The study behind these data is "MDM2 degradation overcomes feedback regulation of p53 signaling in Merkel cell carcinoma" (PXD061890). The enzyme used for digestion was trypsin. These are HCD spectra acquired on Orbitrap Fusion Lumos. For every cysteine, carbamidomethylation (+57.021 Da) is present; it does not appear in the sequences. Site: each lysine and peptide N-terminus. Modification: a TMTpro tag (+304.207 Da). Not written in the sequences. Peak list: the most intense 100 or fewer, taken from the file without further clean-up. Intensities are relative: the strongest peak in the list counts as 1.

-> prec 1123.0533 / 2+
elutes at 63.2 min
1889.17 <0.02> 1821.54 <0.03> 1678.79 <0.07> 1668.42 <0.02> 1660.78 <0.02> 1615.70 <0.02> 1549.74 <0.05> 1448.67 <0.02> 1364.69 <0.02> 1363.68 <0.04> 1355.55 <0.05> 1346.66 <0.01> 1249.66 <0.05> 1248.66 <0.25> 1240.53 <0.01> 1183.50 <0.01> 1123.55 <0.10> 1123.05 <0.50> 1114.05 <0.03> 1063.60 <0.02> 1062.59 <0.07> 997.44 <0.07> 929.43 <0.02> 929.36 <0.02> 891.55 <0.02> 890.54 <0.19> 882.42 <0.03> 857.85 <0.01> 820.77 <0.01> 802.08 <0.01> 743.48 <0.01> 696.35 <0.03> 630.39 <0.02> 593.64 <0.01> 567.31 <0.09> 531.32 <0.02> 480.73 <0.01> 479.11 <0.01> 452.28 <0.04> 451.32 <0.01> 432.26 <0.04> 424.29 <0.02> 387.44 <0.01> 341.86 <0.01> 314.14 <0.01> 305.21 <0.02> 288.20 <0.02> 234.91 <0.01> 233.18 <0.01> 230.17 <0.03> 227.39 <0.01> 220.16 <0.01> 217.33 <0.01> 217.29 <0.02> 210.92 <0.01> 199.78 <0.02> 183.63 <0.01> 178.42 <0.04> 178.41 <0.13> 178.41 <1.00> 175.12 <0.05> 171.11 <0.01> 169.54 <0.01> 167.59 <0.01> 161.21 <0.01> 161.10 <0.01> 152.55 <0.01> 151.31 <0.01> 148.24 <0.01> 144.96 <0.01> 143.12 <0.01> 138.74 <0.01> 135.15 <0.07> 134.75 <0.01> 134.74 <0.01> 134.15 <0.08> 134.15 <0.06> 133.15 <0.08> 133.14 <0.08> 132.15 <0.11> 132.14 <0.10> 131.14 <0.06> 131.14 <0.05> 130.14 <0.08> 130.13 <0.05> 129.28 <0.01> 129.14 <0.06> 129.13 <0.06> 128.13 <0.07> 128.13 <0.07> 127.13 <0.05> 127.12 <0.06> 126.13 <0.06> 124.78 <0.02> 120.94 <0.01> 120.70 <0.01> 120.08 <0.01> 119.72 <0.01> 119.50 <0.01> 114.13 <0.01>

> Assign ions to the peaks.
{"175.12": "y_1", "288.20": "y_2", "432.26": "y_4", "531.32": "y_5", "630.39": "y_6", "743.48": "y_7", "890.54": "y_8", "1062.59": "y_10", "1248.66": "y_12", "1363.68": "y_13", "1549.74": "y_15", "1678.79": "y_16", "452.28": "b_1", "567.31": "b_2", "696.35": "b_3", "882.42": "b_5", "997.44": "b_6", "1183.50": "b_8", "1240.53": "b_9", "1355.55": "b_10", "1615.70": "b_12", "1346.66": "y_13-NH3", "1660.78": "y_16-H2O", "424.29": "a_1", "1114.05": "parent-H2O 2+", "1123.05": "parent 2+", "120.08": "F immonium", "305.21": "tag ion", "126.13": "tag reporter", "127.12": "tag reporter", "127.13": "tag reporter", "128.13": "tag reporter", "128.13": "tag reporter", "129.13": "tag reporter", "129.14": "tag reporter", "130.13": "tag reporter", "130.14": "tag reporter", "131.14": "tag reporter", "131.14": "tag reporter", "132.14": "tag reporter", "132.15": "tag reporter", "133.14": "tag reporter", "133.15": "tag reporter", "134.15": "tag reporter", "134.15": "tag reporter", "135.15": "tag reporter", "891.55": "y_8 13C", "1063.60": "y_10 13C", "1123.55": "parent 2+ 13C", "1249.66": "y_12 13C", "1364.69": "y_13 13C"}

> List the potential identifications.
FDEGEDGEGDFLVVGSIR
Confidence: confident, 99%

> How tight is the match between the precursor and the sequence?
The theoretical m/z is 1123.0508, which gives an error of +2.2 ppm.

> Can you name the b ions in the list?
b1, b2, b3, b5, b6, b8, b9, b10 and b12.